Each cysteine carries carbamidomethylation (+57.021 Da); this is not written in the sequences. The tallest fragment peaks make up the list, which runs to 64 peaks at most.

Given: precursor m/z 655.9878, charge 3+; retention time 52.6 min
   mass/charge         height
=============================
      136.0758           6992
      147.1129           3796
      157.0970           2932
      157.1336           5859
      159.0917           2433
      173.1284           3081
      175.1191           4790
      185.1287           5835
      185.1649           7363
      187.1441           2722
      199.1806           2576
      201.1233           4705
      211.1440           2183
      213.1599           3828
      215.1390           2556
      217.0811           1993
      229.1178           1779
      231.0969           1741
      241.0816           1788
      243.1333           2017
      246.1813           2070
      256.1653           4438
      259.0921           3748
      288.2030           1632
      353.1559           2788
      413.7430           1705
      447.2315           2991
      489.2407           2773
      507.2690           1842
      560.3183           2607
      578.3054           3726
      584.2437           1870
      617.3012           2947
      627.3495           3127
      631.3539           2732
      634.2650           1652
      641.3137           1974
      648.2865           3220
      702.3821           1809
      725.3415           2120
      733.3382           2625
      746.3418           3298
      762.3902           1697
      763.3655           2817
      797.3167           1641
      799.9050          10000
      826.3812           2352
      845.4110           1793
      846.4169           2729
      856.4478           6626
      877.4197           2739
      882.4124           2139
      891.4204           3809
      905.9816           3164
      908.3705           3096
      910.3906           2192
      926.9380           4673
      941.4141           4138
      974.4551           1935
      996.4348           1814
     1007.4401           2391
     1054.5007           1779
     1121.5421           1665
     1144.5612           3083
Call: IAELEEHGLEVEQGQER 99%
PTMs: none
Chemical formula: C82H132N24O32
Theoretical neutral mass: 1964.9439 Da
Intensity explained: 24%
Bonds covered: 10 of 16
Protein match: Ankyrin repeat protein 3 (GL50803_006082, A8BR68)
Location: 1470-1486
Taxon: Giardia intestinalis
Stretches of unproven order: E3-E6, G8-L9, G14-E16
Annotated peaks: {"a2": 157.13, "y1": 175.12, "b2": 185.13, "y4": 489.24, "y5": 617.30, "y11²⁺": 641.31, "y6": 746.34, "y7": 845.41, "y15-H2O²⁺": 882.41, "y15²⁺": 891.42, "y16²⁺": 926.94, "y8": 974.46, "b10": 1121.54, "y10": 1144.56}

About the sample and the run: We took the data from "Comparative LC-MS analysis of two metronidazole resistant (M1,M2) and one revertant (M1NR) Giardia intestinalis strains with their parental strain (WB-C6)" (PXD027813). In terms of species, the sample is from Giardia lamblia ATCC 50803. The sample: material: trophozoite cells; medium: TYI-S-33; strain: WB-C6; genotype: parental, metronidazole sensitive. Cleavage enzyme: trypsin. Acquisition details: instrument Q Exactive Plus, fragmentation HCD.